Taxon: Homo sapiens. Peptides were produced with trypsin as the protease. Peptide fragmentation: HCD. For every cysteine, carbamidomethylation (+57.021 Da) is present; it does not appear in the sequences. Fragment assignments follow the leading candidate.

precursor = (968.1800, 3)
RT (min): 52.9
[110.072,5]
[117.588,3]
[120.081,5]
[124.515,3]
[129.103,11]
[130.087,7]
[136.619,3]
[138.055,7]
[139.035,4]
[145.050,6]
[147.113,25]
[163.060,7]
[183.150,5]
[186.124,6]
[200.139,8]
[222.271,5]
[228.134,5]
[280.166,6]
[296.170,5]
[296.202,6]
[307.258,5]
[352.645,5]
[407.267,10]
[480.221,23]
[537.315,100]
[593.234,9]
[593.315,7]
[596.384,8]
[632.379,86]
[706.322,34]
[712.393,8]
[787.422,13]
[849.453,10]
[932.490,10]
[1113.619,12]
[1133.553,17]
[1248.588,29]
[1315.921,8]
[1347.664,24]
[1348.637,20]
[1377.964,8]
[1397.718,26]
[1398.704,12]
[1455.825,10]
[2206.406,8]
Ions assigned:
  147.113 y1 +K
  407.267 y3 +FL
  632.379 y5 +PQ
  932.490 y8 +DNA
  1133.553 y10 +SN
  1248.588 y11 +D
  1347.664 y12 +V
  186.124 b2 +GK
  596.384 b6
  1113.619 b11
  129.103 y1-H2O
  130.087 y1-NH3
  712.393 b14-H2O^2
  120.081 F immonium
First choice: GKPSLISETTVTINIVDSNDNAPQFLK selected as M+1 (85%) / GKPSLISETTVTIN(deam)IVDSNDNAPQFLK (5%)
Either deamidation, or the instrument picked a heavier isotope.
Molecular formula: C127H209N33O44
Theoretical neutral mass: 2900.5131 Da
Explained intensity: 41%
Bonds covered: 10 of 26
Organism: Homo sapiens
Precursor neutral mass: 2901.518 Da (M+1 peak)
Residues the ladder does not order: G1-K2, P3-I6, S7-V11, T12-I15, S18-N19, D20-A22, P23-Q24, F25-L26